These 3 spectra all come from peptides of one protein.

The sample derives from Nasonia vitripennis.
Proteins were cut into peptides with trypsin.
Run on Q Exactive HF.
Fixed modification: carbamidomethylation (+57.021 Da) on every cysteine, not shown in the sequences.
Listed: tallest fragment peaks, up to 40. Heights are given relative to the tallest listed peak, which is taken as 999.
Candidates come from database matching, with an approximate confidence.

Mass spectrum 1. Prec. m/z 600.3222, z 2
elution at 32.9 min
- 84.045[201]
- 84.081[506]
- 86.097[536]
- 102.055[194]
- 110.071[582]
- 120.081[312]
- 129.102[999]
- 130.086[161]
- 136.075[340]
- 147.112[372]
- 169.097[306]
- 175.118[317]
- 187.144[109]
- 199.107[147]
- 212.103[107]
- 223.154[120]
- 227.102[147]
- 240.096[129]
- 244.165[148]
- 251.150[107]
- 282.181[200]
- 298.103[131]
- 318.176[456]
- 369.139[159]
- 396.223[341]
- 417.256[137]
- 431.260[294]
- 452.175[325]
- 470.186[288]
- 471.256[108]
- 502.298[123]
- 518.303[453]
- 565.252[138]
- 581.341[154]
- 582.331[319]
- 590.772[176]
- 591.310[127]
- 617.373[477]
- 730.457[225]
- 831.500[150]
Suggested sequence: [Gln->pyro-Glu]-QEGATLVTGGKR [high, 99%]
Ion assignments: [(86.10, "immonium L/I"), (84.08, "immonium K-NH3"), (617.37, "y6"), (518.30, "y5"), (452.18, "b5-H2O"), (175.12, "y1"), (470.19, "b5"), (730.46, "y7"), (84.05, "a1"), (102.06, "immonium E"), (369.14, "b4"), (831.50, "y8"), (417.26, "y4"), (298.10, "b3"), (591.31, "precursor-H2O^2+")]

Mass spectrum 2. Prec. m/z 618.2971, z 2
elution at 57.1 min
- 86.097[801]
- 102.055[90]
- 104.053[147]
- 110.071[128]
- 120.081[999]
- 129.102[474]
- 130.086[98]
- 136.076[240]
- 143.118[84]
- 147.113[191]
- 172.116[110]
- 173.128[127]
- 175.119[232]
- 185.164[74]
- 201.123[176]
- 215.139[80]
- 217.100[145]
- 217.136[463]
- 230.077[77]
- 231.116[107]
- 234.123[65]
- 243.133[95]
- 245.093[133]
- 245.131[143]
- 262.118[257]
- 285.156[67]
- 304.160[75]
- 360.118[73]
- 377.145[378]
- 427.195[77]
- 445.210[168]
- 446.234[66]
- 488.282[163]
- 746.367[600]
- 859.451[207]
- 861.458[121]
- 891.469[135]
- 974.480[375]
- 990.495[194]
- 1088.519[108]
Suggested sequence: FNDIEEAIER [high, 99%]
Ion assignments: [(120.08, "immonium F"), (86.10, "immonium L/I"), (746.37, "y6"), (377.15, "b3"), (974.48, "y8"), (262.12, "b2"), (175.12, "y1"), (859.45, "y7"), (488.28, "y4"), (245.09, "b2-NH3"), (1088.52, "y9"), (243.13, "int IE"), (102.06, "immonium E"), (215.14, "int IE-CO"), (230.08, "int ND"), (304.16, "y2"), (360.12, "b3-NH3"), (234.12, "a2")]

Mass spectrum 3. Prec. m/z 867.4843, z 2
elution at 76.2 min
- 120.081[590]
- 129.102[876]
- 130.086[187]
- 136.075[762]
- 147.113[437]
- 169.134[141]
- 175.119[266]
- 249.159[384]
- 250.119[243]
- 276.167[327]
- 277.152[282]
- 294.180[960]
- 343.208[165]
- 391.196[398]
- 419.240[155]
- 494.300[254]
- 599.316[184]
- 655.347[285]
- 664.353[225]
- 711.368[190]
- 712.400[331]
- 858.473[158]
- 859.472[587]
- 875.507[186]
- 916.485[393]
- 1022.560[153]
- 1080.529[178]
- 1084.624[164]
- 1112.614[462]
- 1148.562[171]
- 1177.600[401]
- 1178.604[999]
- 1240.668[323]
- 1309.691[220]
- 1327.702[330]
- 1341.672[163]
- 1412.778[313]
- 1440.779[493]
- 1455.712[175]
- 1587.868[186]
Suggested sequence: IAREEIFGPVQSIFK [high, 99%]
Ion assignments: [(294.18, "y2"), (129.10, "y1-H2O"), (120.08, "immonium F"), (859.47, "b7"), (1440.78, "b13"), (1112.61, "b10"), (147.11, "y1"), (916.49, "b8"), (712.40, "b6"), (1327.70, "b12"), (1240.67, "b11"), (655.35, "b12-H2O^2+"), (277.15, "y2-NH3"), (494.30, "y4"), (664.35, "b12^2+"), (1309.69, "b12-H2O"), (130.09, "y1-NH3"), (875.51, "y8"), (1587.87, "b14"), (599.32, "b5"), (858.47, "precursor-H2O^2+"), (1022.56, "y9")]

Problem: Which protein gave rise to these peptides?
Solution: Aldehyde dehydrogenase domain-containing protein (A0A7M7QWC3).

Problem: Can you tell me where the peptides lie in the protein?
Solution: QEGATLVTGGKR (352-363), IAREEIFGPVQSIFK (385-399), FNDIEEAIER (400-409).

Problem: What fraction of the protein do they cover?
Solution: 37 of 487 residues, which is 8%.